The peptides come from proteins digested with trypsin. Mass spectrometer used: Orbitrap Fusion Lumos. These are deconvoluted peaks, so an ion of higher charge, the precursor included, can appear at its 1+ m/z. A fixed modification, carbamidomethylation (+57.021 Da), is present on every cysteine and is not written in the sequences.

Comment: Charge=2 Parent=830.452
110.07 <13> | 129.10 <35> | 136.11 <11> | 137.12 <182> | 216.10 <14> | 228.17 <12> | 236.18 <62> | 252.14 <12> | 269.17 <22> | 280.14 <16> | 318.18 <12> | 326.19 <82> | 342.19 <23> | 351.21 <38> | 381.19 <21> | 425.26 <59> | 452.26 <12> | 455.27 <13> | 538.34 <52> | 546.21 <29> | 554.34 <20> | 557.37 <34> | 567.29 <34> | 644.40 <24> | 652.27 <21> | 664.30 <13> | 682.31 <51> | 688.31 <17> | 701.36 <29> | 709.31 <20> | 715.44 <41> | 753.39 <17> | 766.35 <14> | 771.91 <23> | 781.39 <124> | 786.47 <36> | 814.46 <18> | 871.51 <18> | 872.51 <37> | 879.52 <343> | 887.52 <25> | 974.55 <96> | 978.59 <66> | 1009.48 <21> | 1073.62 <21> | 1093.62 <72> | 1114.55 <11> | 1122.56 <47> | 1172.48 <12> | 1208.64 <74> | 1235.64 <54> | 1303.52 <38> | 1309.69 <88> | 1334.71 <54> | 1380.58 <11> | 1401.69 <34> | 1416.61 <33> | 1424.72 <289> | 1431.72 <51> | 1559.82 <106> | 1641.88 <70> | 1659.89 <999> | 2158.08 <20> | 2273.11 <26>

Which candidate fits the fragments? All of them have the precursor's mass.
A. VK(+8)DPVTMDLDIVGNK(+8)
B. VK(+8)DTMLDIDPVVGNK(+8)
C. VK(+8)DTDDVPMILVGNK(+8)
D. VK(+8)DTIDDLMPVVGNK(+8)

Option C.

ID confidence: 99%
Peak annotations:
ion	m/z
y(2)	269.17
y(3)	326.19
y(4)	425.26
y(5)	538.34
y(8)	879.52
y(9)	978.59
y(10)	1093.62
y(11)	1208.64
y(12)	1309.69
y(13)	1424.72
b(2)	236.18
b(3)	351.21
b(4)	452.26
b(5)	567.29
b(6)	682.31
b(7)	781.39
b(9)	1009.48
b(10)	1122.56
b(11)	1235.64
b(12)	1334.71
b(14)^2	753.39
y(1)-H2O	137.12
y(2)-NH3	252.14
y(14)-H2O^2	771.91
b(6)-H2O	664.30
prec	1659.89
int(PMI)	342.19
int(PMIL)	455.27
int(PMILV)	554.34